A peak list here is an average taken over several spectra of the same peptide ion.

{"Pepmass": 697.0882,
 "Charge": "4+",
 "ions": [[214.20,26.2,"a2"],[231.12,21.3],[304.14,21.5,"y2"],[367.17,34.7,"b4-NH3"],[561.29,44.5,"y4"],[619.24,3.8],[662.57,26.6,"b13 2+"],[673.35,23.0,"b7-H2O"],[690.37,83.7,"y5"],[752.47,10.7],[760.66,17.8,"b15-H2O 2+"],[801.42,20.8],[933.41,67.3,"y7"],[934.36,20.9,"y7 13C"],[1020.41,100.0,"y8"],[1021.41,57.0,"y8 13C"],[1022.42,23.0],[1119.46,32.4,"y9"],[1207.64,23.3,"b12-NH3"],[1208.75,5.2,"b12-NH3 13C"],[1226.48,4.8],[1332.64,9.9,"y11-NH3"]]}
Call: QLAAVAHSLEM[+15.9949]GVLTEVSNEEEQER
ID confidence: 90%
Modified residues: oxidation on M11
Calculated mass: 2784.3236 Da
Organism: Escherichia coli

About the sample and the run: This one is from Escherichia coli. Peptides were fragmented with HCD. The fragment scans are low resolution (about ±0.5 m/z).